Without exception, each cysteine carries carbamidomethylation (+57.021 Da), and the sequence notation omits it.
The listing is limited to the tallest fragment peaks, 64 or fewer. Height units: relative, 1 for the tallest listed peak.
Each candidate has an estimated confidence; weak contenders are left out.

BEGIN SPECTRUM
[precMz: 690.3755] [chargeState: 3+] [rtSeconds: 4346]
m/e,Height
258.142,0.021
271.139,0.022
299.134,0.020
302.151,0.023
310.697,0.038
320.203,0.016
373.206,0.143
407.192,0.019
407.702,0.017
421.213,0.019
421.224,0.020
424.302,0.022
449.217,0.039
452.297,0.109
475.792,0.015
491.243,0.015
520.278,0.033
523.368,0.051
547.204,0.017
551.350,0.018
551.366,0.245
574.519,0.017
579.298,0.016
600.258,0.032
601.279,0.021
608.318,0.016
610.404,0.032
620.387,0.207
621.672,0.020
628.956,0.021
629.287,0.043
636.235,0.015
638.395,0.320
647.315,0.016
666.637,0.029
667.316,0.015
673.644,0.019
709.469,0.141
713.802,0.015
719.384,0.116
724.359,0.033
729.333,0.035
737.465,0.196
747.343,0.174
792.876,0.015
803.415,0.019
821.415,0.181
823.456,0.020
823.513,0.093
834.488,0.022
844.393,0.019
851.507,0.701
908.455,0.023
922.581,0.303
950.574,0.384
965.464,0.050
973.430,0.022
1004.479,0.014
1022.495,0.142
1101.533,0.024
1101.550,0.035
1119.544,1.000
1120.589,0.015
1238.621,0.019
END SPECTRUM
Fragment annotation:
y3	373.206
y4	520.278
y6	724.359
y7	821.415
y8	908.455
y9	965.464
y10	1022.495
y11	1119.544
b4	452.297
b5	551.366
b6	638.395
b7	737.465
b8	851.507
b9	950.574
b9++	475.792
y2-H2O	258.142
y7-H2O	803.415
y10-H2O	1004.479
y11-H2O	1101.533
b6-H2O	620.387
b6-H2O++	310.697
b8-NH3	834.488
a4	424.302
a5	523.368
a6	610.404
a7	709.469
a8	823.513
a9	922.581
internal PGGS	299.134
internal PFG	302.151
internal PFGF	449.217
First choice: RVPVVSVNVPGGSPFGFPEK [almost certain, 99%]
Molecular formula: C96H149N25O26
Calculated mass: 2068.1106 Da
Intensity explained: 83%
Order not fixed by the main ion series: R1-V4, F15-G16, P18-K20

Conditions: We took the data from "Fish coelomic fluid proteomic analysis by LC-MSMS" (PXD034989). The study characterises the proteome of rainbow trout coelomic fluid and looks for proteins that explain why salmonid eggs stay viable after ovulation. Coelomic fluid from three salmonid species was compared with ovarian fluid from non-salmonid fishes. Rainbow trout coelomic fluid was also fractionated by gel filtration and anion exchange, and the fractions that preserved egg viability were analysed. The protease used was trypsin. Acquired on timsTOF Pro.